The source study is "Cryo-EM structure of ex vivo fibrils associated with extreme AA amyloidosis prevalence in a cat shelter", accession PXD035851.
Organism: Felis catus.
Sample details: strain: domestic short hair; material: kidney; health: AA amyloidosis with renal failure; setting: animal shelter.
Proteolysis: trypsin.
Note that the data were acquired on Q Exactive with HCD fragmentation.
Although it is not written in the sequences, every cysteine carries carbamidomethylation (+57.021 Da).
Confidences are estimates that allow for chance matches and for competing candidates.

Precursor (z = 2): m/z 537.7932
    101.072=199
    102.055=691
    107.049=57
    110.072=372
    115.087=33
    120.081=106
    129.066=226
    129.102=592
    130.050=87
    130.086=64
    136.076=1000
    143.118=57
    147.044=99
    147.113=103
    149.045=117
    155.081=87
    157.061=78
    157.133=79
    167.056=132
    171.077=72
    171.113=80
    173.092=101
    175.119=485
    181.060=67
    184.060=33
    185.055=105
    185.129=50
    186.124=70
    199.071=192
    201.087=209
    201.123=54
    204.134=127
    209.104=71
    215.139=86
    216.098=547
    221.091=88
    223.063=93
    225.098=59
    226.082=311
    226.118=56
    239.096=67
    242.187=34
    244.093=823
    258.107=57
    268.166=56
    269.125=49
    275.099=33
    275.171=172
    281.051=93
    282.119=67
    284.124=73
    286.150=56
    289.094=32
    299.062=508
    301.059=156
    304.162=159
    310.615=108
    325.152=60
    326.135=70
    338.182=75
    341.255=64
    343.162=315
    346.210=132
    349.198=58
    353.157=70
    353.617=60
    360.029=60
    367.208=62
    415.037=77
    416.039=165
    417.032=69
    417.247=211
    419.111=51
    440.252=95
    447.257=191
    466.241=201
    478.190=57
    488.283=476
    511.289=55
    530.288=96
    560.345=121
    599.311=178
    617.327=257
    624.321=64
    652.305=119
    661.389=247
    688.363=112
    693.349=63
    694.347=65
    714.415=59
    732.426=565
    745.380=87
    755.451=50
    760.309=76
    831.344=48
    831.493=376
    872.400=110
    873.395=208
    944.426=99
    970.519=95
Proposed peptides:
#1 NEVATLTAAGK - 0.99
Mods: none
Molecular formula: C45H79N13O17
Precursor mass error: +0.1 ppm
Intensity explained: 36%
Bonds covered: 9 of 10
Protein match: ATP synthase subunit gamma (ATP5F1C, A0ABI7YGW2)
Residues: 116-126
Taxon: Felis catus
Residues the ladder does not order: N1-E2
Fragment ions: {"147.113": "y1", "204.134": "y2", "275.171": "y3", "346.210": "y4", "447.257": "y5", "560.345": "y6", "661.389": "y7", "732.426": "y8", "831.493": "y9", "244.093": "b2", "343.162": "b3", "129.102": "y1-H2O", "130.086": "y1-NH3", "186.124": "y2-H2O", "714.415": "y8-H2O", "226.082": "b2-H2O", "325.152": "b3-H2O", "326.135": "b3-NH3", "216.098": "a2", "102.055": "E immonium"}